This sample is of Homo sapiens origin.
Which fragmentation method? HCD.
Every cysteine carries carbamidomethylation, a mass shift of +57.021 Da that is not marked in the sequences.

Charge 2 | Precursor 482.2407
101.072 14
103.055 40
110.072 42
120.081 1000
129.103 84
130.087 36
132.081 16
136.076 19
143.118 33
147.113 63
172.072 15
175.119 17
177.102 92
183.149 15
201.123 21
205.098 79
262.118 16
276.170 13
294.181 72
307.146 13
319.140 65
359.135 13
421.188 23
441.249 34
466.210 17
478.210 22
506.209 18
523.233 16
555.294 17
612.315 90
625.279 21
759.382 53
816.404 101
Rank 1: FGFGNFFK
Match confidence: 99%
Modifications: none | Protein match: Serine/threonine-protein kinase SIK2 (SIK2, Q9H0K1) | Position in protein: 161-168 | Stretches of unproven order: none
Fragment annotation:
- immonium F, 120.081
- y7, 816.404
- a2, 177.102
- y5, 612.315
- y1-H2O, 129.103
- b2, 205.098
- y2, 294.181
- int FGN, 319.140
- y1, 147.113
- y6, 759.382
- y1-NH3, 130.087
- y3, 441.249
- b5-NH3, 506.209
- y4, 555.294
- int FGNF, 466.210
- b5, 523.233
- int NF, 262.118
- int GN, 172.072
- y2-H2O, 276.170